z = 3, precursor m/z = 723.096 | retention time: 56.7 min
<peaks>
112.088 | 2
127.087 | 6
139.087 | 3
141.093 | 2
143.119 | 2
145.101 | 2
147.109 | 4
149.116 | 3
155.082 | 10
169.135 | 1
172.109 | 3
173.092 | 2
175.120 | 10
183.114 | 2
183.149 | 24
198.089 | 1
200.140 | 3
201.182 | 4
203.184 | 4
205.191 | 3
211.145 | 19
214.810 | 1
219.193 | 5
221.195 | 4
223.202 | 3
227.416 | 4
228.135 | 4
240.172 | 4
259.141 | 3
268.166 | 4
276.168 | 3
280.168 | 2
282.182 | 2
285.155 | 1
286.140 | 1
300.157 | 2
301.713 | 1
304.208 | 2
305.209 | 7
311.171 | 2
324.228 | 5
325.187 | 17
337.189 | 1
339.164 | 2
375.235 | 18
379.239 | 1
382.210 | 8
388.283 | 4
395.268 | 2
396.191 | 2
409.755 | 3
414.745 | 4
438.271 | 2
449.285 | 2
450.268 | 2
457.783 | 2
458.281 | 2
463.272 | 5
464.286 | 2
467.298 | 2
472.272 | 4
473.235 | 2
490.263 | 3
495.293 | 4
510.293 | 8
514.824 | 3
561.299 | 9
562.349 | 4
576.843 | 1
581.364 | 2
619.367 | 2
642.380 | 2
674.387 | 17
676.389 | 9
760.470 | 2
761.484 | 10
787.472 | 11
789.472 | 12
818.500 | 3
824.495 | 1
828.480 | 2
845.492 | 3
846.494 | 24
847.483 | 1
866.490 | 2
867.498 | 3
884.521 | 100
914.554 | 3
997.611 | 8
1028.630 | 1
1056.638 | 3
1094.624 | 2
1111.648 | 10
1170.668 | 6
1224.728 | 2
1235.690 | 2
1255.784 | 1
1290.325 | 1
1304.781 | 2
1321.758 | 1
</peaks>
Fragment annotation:
mz,ion
175.12,y1 +R
276.17,y2 +T
375.24,y3 +V
490.26,y4 +D
561.30,y5 +A
674.39,y6 +L
787.47,y7 +L
884.52,y8 +P
997.61,y9 +I
1111.65,y10 +N
1224.73,y11 +L
1321.76,y12 +P
562.35,b2 +K[+304.2054]E
619.37,b3 +G
676.39,b4 +G
789.47,b5 +L
846.49,b6 +G
472.27,b7(2+) +P
1056.64,b8 +L
1170.67,b9 +N
642.38,b10(2+) +I
259.14,y2-NH3
473.24,y4-NH3
867.50,y8-NH3
1094.62,y10-NH3
1304.78,y12-NH3
828.48,b6-H2O
414.75,b6-H2O(2+)
463.27,b7-H2O(2+)
576.84,b9-H2O(2+)
761.48,a5
818.50,a6
127.09,internal GP-CO
155.08,internal GP
183.15,internal PL-CO
200.14,internal LN-CO
211.15,internal PL
228.14,internal LN
268.17,internal LGP
285.16,internal GGLG
286.14,internal ADV
300.16,internal LAD
324.23,internal IPL
325.19,internal PLN
382.21,internal GPLN
395.27,internal PLLA
438.27,internal PLNI
510.29,internal PLLAD
112.09,immonium R-NH3
Shortlist:
1) K[+304.2054]EGGLGPLNIPLLADVTR (strong, 95%)
Mods: an iTRAQ 8-plex tag on K1
Molecular formula: C90[13C]7H167N26[15N]O28
Cleavages seen: 16 of 17
Neutral mass: 2166.266 Da

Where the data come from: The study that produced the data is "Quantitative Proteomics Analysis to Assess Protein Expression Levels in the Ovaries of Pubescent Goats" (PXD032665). organism=Capra hircus. Recorded for this sample: strain: Anhui white goat; material: ovary; itraq mix: prepubertal and pubertal ovaries. Digestion enzyme: trypsin. The peptides were measured on Q Exactive HF.